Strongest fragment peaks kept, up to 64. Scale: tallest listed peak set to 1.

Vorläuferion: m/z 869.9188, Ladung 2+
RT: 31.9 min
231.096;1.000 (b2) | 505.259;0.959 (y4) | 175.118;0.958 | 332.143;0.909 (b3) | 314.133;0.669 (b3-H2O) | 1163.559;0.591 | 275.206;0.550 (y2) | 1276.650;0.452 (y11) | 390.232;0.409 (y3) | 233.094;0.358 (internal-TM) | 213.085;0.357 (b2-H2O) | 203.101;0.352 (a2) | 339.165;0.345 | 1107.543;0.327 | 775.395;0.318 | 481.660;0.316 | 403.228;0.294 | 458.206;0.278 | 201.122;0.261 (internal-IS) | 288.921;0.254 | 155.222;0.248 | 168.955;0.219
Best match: TETMISLEESIN[Deamidated]DKK (prob. 0.99)
Matched intensity: 60% | Backbone bonds with an ion: 6 of 14 | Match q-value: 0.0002 | From protein: Transcriptional regulator, AsnC family (Fjoh_2805, A5FG46) | Taxon: Flavobacterium johnsoniae

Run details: The sample was obtained from Flavobacterium johnsoniae UW101. The study characterises the O-glycoproteome of the gliding Bacteroidota bacterium Flavobacterium johnsoniae, identifying glycosylation sites and the major glycan structure. Cells were fractionated into membrane (cell envelope), soluble and culture fluid fractions. Each fraction was separated by SDS-PAGE into 12 bands and analysed. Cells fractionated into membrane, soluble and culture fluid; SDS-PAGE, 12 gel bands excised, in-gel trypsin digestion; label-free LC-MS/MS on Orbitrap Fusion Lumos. Sample conditions: strain: UW101; material: soluble fraction; extract: SDS-PAGE gel bands, trypsin digest. Proteolytic enzyme: trypsin. Data were collected on Orbitrap Fusion Lumos.